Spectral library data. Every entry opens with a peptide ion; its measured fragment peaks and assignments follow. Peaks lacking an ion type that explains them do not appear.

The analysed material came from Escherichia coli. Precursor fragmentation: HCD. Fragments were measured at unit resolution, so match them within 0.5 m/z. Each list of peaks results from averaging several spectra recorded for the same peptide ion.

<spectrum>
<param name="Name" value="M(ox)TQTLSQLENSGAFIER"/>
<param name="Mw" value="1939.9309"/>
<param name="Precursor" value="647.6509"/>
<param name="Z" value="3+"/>
<msms>
  <ion mass_to_charge="478.3" i="364" ion="b4"/>
  <ion mass_to_charge="564.4" i="478" ion="y4"/>
  <ion mass_to_charge="635.3" i="374" ion="y5"/>
  <ion mass_to_charge="692.4" i="999" ion="y6"/>
  <ion mass_to_charge="779.4" i="803" ion="y7"/>
  <ion mass_to_charge="780.5" i="368" ion="y7 iso1"/>
  <ion mass_to_charge="806.3" i="709" ion="b7"/>
  <ion mass_to_charge="893.4" i="688" ion="y8"/>
  <ion mass_to_charge="1022.3" i="382" ion="y9"/>
  <ion mass_to_charge="1030.4" i="307" ion="b9-18"/>
  <ion mass_to_charge="1135.7" i="417" ion="y10"/>
</msms>
</spectrum>
Reliability: firm, 99%

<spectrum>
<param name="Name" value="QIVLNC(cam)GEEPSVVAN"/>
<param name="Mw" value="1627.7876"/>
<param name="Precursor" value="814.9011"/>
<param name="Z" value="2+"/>
<msms>
  <ion mass_to_charge="204.3" i="638" ion="y2"/>
  <ion mass_to_charge="214.2" i="226" ion="a2"/>
  <ion mass_to_charge="242.2" i="267" ion="b2"/>
  <ion mass_to_charge="303.2" i="265" ion="y3"/>
  <ion mass_to_charge="324.2" i="206" ion="b3-17"/>
  <ion mass_to_charge="341.3" i="346" ion="b3"/>
  <ion mass_to_charge="454.3" i="301" ion="b4"/>
  <ion mass_to_charge="551.4" i="183" ion="b5-17"/>
  <ion mass_to_charge="568.4" i="252" ion="b5"/>
  <ion mass_to_charge="586.4" i="320" ion="y6"/>
  <ion mass_to_charge="711.4" i="318" ion="b6-17"/>
  <ion mass_to_charge="728.4" i="220" ion="b6"/>
  <ion mass_to_charge="897.5" i="223" ion="b8-17"/>
  <ion mass_to_charge="914.5" i="554" ion="b8"/>
  <ion mass_to_charge="915.5" i="219" ion="b8 iso1"/>
  <ion mass_to_charge="1025.5" i="294" ion="b9-18"/>
  <ion mass_to_charge="1026.5" i="453" ion="b9-17"/>
  <ion mass_to_charge="1027.5" i="231" ion="b9-17 iso1"/>
  <ion mass_to_charge="1043.6" i="999" ion="b9"/>
  <ion mass_to_charge="1044.5" i="571" ion="b9 iso1"/>
  <ion mass_to_charge="1209.7" i="745" ion="b11-18"/>
  <ion mass_to_charge="1210.6" i="425" ion="b11-18 iso1"/>
  <ion mass_to_charge="1227.6" i="184" ion="b11"/>
</msms>
</spectrum>
Reliability: firm, 99%